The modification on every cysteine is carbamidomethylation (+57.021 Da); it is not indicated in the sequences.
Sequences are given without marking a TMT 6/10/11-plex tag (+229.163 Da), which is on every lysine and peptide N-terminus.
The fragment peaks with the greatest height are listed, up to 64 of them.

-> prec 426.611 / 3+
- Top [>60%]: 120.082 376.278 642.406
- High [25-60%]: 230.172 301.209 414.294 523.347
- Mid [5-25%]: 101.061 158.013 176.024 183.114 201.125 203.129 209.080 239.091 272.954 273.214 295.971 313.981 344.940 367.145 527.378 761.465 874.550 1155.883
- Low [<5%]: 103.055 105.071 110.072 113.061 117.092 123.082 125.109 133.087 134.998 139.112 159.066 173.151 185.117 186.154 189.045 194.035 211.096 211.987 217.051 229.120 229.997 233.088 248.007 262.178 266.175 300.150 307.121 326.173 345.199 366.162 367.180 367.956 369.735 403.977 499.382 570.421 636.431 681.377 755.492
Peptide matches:
- ALLDLFK (prob. 99%)
Mods: only the fixed ones | Calculated monoisotopic mass: 1276.8161 Da | Bond coverage: 6 of 6 | From protein: DNA-directed RNA polymerase subunit beta' (rpoC, Q0K607) | Position in protein: 3-9 | Protein's organism: Cupriavidus necator | Observed mass: 1276.811 Da | Order taken from the database: none
Labelled peaks: 376.278 y1; 523.347 y2; 262.178 y2++; 636.431 y3; 301.209 b1; 414.294 b2; 527.378 b3; 642.406 b4; 755.492 b5; 273.214 a1; 499.382 a3; 201.125 int. LD-CO; 229.120 int. LD; 120.082 imm(F); 230.172 cleaved tag

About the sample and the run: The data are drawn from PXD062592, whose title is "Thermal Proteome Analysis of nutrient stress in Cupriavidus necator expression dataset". organism=Cupriavidus necator H16. The enzyme used for digestion was trypsin. Acquired on Q Exactive. The peak lists were processed by MaxQuant, which moves fragments of known charge to their 1+ m/z.